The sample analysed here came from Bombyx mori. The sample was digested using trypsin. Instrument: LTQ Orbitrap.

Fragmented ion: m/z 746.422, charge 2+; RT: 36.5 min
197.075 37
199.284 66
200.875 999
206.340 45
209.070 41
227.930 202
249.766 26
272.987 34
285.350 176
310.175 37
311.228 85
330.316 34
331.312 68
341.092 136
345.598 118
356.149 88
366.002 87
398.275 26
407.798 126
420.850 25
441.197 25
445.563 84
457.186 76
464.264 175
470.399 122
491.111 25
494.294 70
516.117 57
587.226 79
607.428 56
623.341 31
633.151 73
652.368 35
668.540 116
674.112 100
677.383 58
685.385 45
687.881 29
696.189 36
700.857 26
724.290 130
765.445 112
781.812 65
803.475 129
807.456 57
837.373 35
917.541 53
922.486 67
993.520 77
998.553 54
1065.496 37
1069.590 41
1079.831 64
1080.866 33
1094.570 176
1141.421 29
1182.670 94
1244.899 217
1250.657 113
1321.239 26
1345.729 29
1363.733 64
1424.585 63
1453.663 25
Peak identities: 310.175 -> y2 +YK; 494.294 -> y4 +AI; 623.341 -> y5 +E; 807.456 -> y7 +AI; 922.486 -> y8 +D; 993.520 -> y9 +A; 1094.570 -> y10 +T; 1250.657 -> y12 +GV; 1363.733 -> y13 +L; 398.275 -> b4; 685.385 -> b7 +TAD; 998.553 -> b10 +AIE; 1069.590 -> b11 +A; 1182.670 -> b12 +I; 1345.729 -> b13 +Y
Putative peptide: KLGVTADAIEAIYK (prob. 99%)
Molecular formula: C68H114N16O21 | Monoisotopic mass: 1490.8344 Da | Bond coverage: 11 of 13 | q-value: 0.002 | Taxon: Bombyx mori | Observed mass: 1490.829 Da | Termini: one end was not made by the enzyme